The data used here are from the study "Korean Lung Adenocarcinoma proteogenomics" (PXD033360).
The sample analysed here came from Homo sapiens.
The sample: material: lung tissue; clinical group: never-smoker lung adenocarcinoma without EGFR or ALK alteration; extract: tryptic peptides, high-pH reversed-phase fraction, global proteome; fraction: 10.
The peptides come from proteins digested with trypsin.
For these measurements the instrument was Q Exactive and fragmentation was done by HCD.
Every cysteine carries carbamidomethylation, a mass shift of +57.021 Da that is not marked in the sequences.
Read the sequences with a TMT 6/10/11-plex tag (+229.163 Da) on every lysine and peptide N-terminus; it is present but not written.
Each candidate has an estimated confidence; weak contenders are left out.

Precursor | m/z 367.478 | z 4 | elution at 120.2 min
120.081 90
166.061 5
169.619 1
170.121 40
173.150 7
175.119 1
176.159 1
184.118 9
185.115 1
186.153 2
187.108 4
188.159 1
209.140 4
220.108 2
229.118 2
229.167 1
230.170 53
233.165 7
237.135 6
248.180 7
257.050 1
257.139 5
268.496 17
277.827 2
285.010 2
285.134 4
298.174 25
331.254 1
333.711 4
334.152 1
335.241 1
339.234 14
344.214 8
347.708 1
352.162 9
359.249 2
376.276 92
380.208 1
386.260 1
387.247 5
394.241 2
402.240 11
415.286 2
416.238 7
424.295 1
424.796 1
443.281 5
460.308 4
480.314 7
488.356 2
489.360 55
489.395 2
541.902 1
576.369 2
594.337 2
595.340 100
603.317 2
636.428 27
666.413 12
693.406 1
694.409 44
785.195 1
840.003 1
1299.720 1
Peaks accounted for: 376.276 is y1 +K, 489.360 is y2 +L, 636.428 is y3 +F, 387.247 is y4(2+) +H, 184.118 is b1(2+) +H, 480.314 is b2 +I, 595.340 is b3 +D, 298.174 is b3(2+), 694.409 is b4 +V, 347.708 is b4(2+), 416.238 is b5(2+) +H, 277.827 is b5(3+), 359.249 is y1-NH3, 339.234 is a1, 666.413 is a4, 209.140 is int VH-CO, 229.118 is int ID, 237.135 is int VH, 257.139 is int HF-CO, 285.134 is int HF, 352.162 is int DVH, 120.081 is F immonium, 230.170 is intact tag
Peptide call: HIDVHFLK
Estimated probability: 0.99
Could also be: nothing close
Elemental formula: C64[13C]8H113N15[15N]2O15
Monoisotopic mass: 1465.8811 Da
Intensity explained: 78%
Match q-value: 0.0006
Protein's organism: Homo sapiens
Observed mass: 1465.883 Da
Peptide ends: one end was not made by the enzyme
Residues whose order the peaks leave open: none